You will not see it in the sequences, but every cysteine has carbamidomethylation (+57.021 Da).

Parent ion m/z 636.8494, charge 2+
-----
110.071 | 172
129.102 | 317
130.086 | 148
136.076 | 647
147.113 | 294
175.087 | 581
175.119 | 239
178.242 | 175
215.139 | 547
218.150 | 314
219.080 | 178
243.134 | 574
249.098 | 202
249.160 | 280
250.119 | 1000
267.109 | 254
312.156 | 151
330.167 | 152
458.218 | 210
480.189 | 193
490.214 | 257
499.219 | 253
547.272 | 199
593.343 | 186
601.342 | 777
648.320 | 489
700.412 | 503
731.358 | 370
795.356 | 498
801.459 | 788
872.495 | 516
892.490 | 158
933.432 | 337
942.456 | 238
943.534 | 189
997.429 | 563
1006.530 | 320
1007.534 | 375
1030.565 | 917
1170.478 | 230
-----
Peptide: IESAATVGNGVVR
Certainty: 0.99
Modifications: none | Theoretical neutral mass: 1271.6834 Da | Observed mass: 1271.684 Da
Marked peaks: 175.119 (y1), 215.139 (a2), 243.134 (b2), 312.156 (b3-H2O), 330.167 (b3), 601.342 (y6), 700.412 (y7), 801.459 (y8), 872.495 (y9), 943.534 (y10), 1030.565 (y11)

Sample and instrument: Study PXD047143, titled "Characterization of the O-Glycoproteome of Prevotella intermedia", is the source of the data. The material is from Prevotella intermedia ATCC 25611 = DSM 20706. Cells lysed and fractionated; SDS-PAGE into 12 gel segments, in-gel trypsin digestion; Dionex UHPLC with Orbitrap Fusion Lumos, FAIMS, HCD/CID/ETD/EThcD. Conditions of this sample: strain: ATCC 25611. Protease: trypsin. Acquisition: HCD on Orbitrap Fusion Lumos.